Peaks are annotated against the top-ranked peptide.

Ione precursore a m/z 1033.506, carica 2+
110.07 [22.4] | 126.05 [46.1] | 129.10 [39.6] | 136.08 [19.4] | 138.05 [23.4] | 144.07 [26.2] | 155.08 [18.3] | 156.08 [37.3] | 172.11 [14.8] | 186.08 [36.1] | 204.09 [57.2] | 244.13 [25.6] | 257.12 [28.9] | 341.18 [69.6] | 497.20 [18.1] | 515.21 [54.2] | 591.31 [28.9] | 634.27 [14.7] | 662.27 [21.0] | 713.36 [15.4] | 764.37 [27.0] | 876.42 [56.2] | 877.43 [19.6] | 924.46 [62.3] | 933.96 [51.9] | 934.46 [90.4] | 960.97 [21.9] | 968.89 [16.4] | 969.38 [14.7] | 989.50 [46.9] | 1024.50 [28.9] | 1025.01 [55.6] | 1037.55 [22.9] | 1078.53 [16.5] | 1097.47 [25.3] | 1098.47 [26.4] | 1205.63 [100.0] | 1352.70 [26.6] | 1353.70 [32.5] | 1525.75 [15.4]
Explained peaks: 244.13: y2+ +PQ, 341.18: y3+ +P, 924.46: y9+, 1037.55: y10+ +L, 1205.63: y12+ +PA, 1352.70: y13+ +F, 933.96: y19++, 876.42: y18-H2O++, 960.97: y20-NH3++, 172.11: a2+, 1024.50: precursor-H2O++, 515.21: internal PGTSGD, 934.46: y19++ M+1, 1025.01: precursor-H2O++ M+1, 1353.70: y13+ M+1
Candidate peptides: {"QAPGTSGDFPALGGGQRQPPQ": "90%"}
Mods: none
Molecular formula: C88H136N28O30
Share of listed intensity explained: 52%
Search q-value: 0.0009
Source protein: Glutenin, high molecular weight subunit PW212 (LOC108253505, A0A1S4ELP8)
Residues: 31-51
Order not shown by the fragments: Q1-A2, P3-D8, P10-A11, G13-Q18, P20-Q21

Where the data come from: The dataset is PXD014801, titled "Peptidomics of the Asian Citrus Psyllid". The origin of the sample is Diaphorina citri. Peptides analyzed as is, no protease digest. Instrument of acquisition: Orbitrap Fusion Lumos.